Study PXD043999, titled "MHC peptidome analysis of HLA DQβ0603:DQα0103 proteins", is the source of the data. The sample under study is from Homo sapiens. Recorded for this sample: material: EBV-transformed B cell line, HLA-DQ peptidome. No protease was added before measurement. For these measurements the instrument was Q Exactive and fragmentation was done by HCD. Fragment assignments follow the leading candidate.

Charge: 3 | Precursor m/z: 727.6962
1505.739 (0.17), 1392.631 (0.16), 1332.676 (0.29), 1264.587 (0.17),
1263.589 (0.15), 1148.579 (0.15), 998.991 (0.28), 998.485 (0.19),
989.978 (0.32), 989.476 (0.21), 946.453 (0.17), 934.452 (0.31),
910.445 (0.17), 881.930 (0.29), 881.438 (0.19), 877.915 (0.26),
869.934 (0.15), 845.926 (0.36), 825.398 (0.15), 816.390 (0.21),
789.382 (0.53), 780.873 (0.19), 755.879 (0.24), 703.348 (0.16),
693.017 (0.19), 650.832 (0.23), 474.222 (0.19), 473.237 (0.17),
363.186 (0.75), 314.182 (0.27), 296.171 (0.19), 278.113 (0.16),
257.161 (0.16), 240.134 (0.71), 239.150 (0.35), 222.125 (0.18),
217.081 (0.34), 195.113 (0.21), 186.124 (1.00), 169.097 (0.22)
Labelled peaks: 363.186 is y3 | 881.438 is y7 | 755.879 is y13++ | 877.915 is y15++ | 934.452 is y16++ | 998.485 is y17++ | 186.124 is b2 | 314.182 is b3 | 650.832 is b12++ | 789.382 is b14++ | 845.926 is b15++ | 217.081 is y2-H2O | 473.237 is y4-H2O | 474.222 is y4-NH3 | 989.476 is y17-H2O++ | 989.978 is y17-NH3++ | 169.097 is b2-NH3 | 296.171 is b3-H2O | 780.873 is b14-NH3++ | 257.161 is int(KQ) | 278.113 is int(YN) | 998.991 is y17++ isotope
ID: GKQLEDGRTLSDYNIQKES
Confidence in the match: 90%
Molecular formula: C91H149N27O35
Bonds covered: 8 of 18